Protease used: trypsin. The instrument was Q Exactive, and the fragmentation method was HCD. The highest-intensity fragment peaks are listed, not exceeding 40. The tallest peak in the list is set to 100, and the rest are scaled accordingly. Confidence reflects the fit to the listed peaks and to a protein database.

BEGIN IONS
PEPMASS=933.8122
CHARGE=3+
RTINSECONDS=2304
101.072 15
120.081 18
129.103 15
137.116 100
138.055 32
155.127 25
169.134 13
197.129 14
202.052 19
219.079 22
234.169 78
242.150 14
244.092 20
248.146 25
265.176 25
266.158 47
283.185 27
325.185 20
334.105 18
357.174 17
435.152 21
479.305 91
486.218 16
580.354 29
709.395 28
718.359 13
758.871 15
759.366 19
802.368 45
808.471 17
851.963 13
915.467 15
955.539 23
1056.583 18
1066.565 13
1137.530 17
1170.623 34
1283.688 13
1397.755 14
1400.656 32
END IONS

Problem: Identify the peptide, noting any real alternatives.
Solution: {"AM(+15.99)DTPK(+8.01)PAVSDEK(+8.01)NINTFVETPVQK(+8.01)": "confident, 99%"}

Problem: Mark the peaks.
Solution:
ion	m/z
Q immonium	101.072
F immonium	120.081
y(1)-H2O	137.116
y(1)	155.127
internal PV-CO	169.134
internal PV	197.129
b(2)	219.079
internal PK(+8.01)	234.169
y(2)-H2O	265.176
y(2)-NH3	266.158
y(2)	283.185
internal PVQ	325.185
b(3)	334.105
b(4)	435.152
y(4)	479.305
y(5)	580.354
y(6)	709.395
b(14)++	758.871
b(14)++ 13C	759.366
y(7)	808.471
y(8)	955.539
y(9)	1056.583
y(19)++	1066.565
b(11)	1137.530
y(10)	1170.623
y(11)	1283.688
y(12)	1397.755